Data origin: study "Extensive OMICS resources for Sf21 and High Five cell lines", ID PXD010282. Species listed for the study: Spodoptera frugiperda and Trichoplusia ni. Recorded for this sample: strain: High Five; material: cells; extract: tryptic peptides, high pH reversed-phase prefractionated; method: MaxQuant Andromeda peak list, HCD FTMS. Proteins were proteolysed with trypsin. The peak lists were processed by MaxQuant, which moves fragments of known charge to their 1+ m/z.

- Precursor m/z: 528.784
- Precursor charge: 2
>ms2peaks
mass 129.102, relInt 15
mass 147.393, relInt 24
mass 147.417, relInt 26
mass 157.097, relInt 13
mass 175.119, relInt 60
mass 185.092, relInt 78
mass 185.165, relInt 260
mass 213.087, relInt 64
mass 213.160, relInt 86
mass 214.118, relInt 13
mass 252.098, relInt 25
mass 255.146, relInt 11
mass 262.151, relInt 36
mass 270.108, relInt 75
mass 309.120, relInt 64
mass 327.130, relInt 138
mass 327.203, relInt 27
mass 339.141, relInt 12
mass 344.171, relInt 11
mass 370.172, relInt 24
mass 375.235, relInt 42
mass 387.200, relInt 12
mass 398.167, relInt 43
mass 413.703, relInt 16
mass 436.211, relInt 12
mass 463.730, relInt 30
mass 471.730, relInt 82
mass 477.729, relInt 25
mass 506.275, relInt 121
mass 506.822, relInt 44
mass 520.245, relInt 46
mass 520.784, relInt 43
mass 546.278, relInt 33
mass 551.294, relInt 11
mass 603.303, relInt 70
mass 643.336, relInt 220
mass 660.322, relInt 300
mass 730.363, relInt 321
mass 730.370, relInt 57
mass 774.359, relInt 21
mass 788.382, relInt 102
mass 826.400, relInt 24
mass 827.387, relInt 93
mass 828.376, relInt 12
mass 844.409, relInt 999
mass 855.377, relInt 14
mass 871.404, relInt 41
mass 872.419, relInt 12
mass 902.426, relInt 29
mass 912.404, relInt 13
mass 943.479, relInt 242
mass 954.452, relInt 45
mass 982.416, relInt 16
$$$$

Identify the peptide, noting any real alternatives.
LVNSHMISR
Probability: 0.99

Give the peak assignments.
y1: 175.119
a2: 185.165
b2: 213.160
int VN: 214.118
y2: 262.151
b3: 327.203
int NSH: 339.141
y3: 375.235
y7-18^2+: 413.703
y8-17^2+: 463.730
y4: 506.275
b5: 551.294
y5: 643.336
y6: 730.363
y7-18: 826.400
y7-17: 827.387
y7: 844.409
y8: 943.479

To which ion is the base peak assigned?
m/z 844.409 is due to y7, that is, the last 7 residues (NSHMISR), charge 1+.

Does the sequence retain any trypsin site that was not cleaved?
No.

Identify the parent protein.
Protein purity of essence isoform X1 (LOC118262946, A0A9R0DUV4, Spodoptera frugiperda), residues 3597 to 3605 (shared; other genes: 2).